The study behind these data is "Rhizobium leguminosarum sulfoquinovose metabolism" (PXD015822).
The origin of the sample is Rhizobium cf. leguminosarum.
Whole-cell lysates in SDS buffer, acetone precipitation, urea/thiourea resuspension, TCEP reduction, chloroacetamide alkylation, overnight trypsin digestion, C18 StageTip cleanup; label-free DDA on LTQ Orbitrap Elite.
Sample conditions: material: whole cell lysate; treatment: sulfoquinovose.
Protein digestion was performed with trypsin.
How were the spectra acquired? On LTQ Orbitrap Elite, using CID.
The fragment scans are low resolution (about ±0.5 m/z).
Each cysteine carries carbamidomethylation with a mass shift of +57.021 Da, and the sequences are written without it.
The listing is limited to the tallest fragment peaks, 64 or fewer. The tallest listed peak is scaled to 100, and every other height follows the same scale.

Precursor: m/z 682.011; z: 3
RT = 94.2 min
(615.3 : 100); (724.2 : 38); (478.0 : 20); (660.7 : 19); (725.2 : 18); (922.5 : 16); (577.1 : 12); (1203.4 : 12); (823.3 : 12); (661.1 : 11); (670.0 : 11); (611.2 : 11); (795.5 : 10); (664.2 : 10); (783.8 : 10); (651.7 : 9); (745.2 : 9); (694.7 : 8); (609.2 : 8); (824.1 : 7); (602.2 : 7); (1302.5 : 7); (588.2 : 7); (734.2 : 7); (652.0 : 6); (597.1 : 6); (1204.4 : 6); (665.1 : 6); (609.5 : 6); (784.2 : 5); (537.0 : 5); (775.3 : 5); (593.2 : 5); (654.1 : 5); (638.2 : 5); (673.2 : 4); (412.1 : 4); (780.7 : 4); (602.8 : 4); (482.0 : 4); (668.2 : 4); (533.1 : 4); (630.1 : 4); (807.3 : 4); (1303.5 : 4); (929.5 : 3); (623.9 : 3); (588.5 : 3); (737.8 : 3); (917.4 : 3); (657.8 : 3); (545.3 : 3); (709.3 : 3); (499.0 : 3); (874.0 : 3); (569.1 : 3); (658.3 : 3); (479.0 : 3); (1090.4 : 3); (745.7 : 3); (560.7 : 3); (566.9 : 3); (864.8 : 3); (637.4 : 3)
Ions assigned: y4 = 478.0, y5 +V = 577.1, y6 +F = 724.2, y7 +V = 823.3, y12(2+) = 694.7, y13(2+) +T = 745.2, y15(2+) +WA = 874.0, y16(2+) +P = 922.5, y16(3+) = 615.3, b11(2+) = 611.2, b12(2+) +V = 660.7, b13(2+) +F = 734.2, b14(2+) +V = 783.8, b10-H2O = 1090.4, b11-H2O = 1203.4, b12-H2O = 1302.5, b12-H2O(2+) = 651.7, y4+i = 479.0, y6+i = 725.2, b11-H2O+i = 1204.4, b12-H2O+i = 1303.5
Top hit: EAPWATIDHSLVFVPM[+15.9949]SK
Match probability: 50%
Other possibilities: EAPWATLDHSLVFVPM[+15.9949]SK 50%